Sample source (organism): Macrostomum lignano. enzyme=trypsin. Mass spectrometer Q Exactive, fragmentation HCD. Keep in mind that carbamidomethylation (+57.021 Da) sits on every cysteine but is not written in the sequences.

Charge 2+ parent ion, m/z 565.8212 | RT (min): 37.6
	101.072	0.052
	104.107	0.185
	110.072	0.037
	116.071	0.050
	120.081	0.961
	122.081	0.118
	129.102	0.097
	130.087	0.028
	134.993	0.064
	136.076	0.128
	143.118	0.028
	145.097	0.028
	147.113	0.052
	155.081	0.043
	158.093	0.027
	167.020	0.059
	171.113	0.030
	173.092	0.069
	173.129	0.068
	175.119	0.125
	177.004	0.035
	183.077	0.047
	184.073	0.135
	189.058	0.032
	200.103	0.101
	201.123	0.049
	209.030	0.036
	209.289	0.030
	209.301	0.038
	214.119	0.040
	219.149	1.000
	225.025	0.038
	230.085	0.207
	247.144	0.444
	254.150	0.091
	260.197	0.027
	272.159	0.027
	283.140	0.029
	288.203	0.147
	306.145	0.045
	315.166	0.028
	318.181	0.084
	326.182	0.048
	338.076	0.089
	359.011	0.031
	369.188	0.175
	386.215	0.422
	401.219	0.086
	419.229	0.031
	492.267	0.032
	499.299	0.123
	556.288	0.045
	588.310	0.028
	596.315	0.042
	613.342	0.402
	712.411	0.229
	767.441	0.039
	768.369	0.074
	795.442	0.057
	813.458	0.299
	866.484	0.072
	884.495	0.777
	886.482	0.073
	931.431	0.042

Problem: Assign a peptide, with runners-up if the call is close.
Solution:
#1 FVATVNLPGGR 0.99

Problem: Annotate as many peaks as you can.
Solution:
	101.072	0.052 none
	104.107	0.185 none
	110.072	0.037 none
	116.071	0.050 none
	120.081	0.961 imm. F
	122.081	0.118 none
	129.102	0.097 none
	130.087	0.028 none
	134.993	0.064 none
	136.076	0.128 none
	143.118	0.028 internal VA-CO
	145.097	0.028 internal AT-CO
	147.113	0.052 none
	155.081	0.043 internal PG
	158.093	0.027 y(1)-NH3
	167.020	0.059 none
	171.113	0.030 internal VA
	173.092	0.069 internal AT
	173.129	0.068 internal TV-CO
	175.119	0.125 y(1)
	177.004	0.035 none
	183.077	0.047 none
	184.073	0.135 none
	189.058	0.032 none
	200.103	0.101 none
	201.123	0.049 internal TV
	209.030	0.036 none
	209.289	0.030 none
	209.301	0.038 none
	214.119	0.040 internal VN
	219.149	1.000 a(2)
	225.025	0.038 none
	230.085	0.207 none
	247.144	0.444 b(2)
	254.150	0.091 internal VAT-H2O
	260.197	0.027 none
	272.159	0.027 internal VAT
	283.140	0.029 none
	288.203	0.147 none
	306.145	0.045 none
	315.166	0.028 internal TVN
	318.181	0.084 b(3)
	326.182	0.048 none
	338.076	0.089 none
	359.011	0.031 none
	369.188	0.175 y(4)-NH3
	386.215	0.422 y(4)
	401.219	0.086 b(4)-H2O
	419.229	0.031 b(4)
	492.267	0.032 none
	499.299	0.123 y(5)
	556.288	0.045 none
	588.310	0.028 none
	596.315	0.042 y(6)-NH3
	613.342	0.402 y(6)
	712.411	0.229 y(7)
	767.441	0.039 none
	768.369	0.074 none
	795.442	0.057 y(8)-H2O
	813.458	0.299 y(8)
	866.484	0.072 y(9)-H2O
	884.495	0.777 y(9)
	886.482	0.073 none
	931.431	0.042 none

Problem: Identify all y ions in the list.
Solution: y1, y4, y5, y6, y7, y8 and y9.

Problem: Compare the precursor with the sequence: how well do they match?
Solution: Expected m/z 565.8195; deviation +3.1 ppm.

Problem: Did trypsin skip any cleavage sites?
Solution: It has none.

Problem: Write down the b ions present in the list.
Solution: b2, b3 and b4.